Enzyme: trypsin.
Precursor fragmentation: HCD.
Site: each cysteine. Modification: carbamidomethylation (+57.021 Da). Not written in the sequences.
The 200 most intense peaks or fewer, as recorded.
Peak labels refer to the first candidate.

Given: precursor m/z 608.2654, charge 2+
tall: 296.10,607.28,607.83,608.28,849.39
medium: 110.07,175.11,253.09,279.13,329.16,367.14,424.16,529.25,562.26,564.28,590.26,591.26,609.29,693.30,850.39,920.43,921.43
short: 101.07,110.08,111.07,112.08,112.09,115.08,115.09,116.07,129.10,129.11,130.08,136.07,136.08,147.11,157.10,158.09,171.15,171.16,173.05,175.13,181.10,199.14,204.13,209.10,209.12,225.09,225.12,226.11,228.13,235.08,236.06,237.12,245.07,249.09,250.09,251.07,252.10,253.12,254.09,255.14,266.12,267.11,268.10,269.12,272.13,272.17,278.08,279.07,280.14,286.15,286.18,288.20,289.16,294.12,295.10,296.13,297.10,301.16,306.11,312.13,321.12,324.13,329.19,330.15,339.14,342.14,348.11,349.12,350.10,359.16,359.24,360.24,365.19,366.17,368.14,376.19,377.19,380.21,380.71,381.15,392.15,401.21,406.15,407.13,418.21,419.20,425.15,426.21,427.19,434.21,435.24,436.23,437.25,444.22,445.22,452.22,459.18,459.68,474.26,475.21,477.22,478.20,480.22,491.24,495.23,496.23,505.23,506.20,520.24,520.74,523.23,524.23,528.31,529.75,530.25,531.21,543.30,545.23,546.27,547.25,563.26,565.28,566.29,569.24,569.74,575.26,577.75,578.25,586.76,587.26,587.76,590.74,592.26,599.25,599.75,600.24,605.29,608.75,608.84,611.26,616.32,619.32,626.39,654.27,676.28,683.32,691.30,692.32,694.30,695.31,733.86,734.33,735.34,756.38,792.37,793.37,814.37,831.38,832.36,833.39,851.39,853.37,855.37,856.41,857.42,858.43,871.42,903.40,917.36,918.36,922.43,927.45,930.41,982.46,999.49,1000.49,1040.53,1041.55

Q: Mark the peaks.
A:
- 849.39: y8+
- 296.10: b2+
- 920.43: y9+
- 693.30: y6+
- 850.39: y8+ iso1
- 921.43: y9+ iso1
- 562.26: y5+
- 367.14: b3+
- 529.25: y10++
- 424.16: b4+
- 792.37: y7+
- 694.30: y6+ iso1
- 523.23: b5+
- 376.19: y3+
- 529.75: y10++ iso1
- 599.75: prec-NH3++
- 851.39: y8+ iso2
- 922.43: y9+ iso2
- 495.23: a5+
- 339.14: a3+
- 268.10: a2+
- 349.12: b3-H2O+
- 563.26: y5+ iso1
- 793.37: y7+ iso1
- 530.25: y10++ iso2
- 832.36: y8-NH3+
- 368.14: b3+ iso1
- 695.31: y6+ iso2
- 406.15: b4-H2O+
- 505.23: y4+
- 520.24: y10-H2O++
- 676.28: y6-NH3+
- 524.23: b5+ iso1
- 545.23: y5-NH3+
- 520.74: y10-H2O++ iso1
- 903.40: y9-NH3+
- 654.27: b6+
- 496.23: a5+ iso1
- 831.38: y8-H2O+
- 272.13: y2-NH3+

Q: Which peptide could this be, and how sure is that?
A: [+43.0058]-DHAGVMGESNR (near certain)

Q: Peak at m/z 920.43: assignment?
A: m/z 920.43: y9+, the last 9 residues (AGVMGESNR), charge 1+.

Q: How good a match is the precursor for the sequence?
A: The theoretical value, m/z 608.2622, yields a relative error of +5.3 ppm.